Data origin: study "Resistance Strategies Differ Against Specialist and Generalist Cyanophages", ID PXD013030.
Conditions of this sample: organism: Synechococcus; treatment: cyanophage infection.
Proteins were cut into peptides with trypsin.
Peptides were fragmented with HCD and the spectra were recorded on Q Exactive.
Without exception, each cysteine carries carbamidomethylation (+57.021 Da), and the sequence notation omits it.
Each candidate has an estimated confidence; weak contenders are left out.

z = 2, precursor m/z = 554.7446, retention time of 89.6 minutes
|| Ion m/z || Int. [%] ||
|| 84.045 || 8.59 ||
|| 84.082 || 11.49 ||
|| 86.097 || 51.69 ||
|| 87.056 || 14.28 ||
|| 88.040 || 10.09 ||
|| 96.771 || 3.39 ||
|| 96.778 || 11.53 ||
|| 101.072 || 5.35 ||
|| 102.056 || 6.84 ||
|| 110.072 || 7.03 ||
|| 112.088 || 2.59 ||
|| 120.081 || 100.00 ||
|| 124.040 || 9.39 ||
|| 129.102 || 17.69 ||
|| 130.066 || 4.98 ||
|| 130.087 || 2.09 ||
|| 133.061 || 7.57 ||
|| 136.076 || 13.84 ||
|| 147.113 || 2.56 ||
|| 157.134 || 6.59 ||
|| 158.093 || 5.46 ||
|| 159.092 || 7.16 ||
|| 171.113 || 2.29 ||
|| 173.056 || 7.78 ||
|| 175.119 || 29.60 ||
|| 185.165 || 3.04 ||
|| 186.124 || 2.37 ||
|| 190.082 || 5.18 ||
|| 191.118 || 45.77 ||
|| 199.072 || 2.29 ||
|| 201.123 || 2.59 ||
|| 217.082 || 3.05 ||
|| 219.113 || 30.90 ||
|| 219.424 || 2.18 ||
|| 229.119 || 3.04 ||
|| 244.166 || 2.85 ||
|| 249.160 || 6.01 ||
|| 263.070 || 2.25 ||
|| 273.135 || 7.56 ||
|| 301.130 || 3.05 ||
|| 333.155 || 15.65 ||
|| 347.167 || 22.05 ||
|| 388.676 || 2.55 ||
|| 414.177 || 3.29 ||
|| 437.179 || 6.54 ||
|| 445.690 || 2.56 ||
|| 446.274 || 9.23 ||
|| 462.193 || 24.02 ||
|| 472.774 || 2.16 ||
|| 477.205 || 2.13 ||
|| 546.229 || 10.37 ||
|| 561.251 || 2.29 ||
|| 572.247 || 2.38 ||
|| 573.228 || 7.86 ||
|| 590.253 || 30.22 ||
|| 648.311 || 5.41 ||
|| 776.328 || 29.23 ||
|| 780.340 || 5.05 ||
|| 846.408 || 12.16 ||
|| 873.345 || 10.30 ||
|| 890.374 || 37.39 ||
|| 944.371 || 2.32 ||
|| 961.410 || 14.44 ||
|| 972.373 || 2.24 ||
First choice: FANWQDGDR
Conf.: 0.99
Formula: C48H65N15O16; Explained intensity: 67%; Bonds covered: 7 of 8; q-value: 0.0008; Precursor neutral mass: 1107.475 Da
Annotated peaks: 175.119 y1, 347.167 y3, 462.193 y4, 590.253 y5, 776.328 y6, 890.374 y7, 445.690 y7 2+, 961.410 y8, 219.113 b2, 333.155 b3, 158.093 y1-NH3, 572.247 y5-H2O, 573.228 y5-NH3, 873.345 y7-NH3, 437.179 y7-NH3 2+, 191.118 a2, 546.229 prec-NH3 2+, 173.056 int DG, 273.135 int NW-CO, 301.130 int NW, 84.045 imm. Q-NH3, 87.056 imm. N, 88.040 imm. D, 101.072 imm. Q, 112.088 imm. R-NH3, 120.081 imm. F, 159.092 imm. W